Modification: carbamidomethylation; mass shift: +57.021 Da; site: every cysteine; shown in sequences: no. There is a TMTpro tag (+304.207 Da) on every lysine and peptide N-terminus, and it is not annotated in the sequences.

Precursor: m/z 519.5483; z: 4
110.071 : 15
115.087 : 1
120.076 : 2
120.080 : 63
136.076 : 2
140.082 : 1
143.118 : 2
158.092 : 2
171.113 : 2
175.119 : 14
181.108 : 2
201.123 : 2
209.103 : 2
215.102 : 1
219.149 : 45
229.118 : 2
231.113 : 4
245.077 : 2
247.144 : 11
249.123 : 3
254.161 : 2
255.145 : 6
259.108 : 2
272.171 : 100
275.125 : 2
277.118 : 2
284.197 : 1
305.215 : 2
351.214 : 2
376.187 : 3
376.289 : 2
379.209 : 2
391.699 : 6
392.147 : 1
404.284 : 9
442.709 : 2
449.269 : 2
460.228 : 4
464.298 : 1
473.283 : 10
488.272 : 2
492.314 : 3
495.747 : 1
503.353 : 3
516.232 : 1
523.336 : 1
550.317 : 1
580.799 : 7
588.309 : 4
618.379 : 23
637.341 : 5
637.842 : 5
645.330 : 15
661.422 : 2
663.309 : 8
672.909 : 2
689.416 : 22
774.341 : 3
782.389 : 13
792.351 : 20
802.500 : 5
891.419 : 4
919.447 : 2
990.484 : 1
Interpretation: VVDAILGLAHHGN(+0.98)GQLR
Conf.: 0.98
Modified residues: deamidation on N13; Elemental formula: C85[13C]7H152N26[15N]2O26; Backbone bonds with an ion: 13 of 16; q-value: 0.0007; Protein: Probable cysteine--tRNA ligase, mitochondrial (CARS2, Q9HA77)
What each peak is:
110.071  immonium H
158.092  y1-NH3
175.119  y1
284.197  internal ILG
305.215  tag ion
376.289  a1
379.209  internal GLAH
391.699  y7++
404.284  b1
460.228  y8++
473.283  y4
495.747  y9++
503.353  b2
580.799  y11++
588.309  y5
618.379  b3
637.341  y12++
637.842  y12++ 13C
645.330  y6
661.422  a4
689.416  b4
782.389  y7
802.500  b5
919.447  y8
990.484  y9

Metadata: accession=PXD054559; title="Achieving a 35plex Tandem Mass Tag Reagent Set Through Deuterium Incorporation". The sample derives from Homo sapiens. Proteolytic enzyme: trypsin. Fragmentation used: HCD.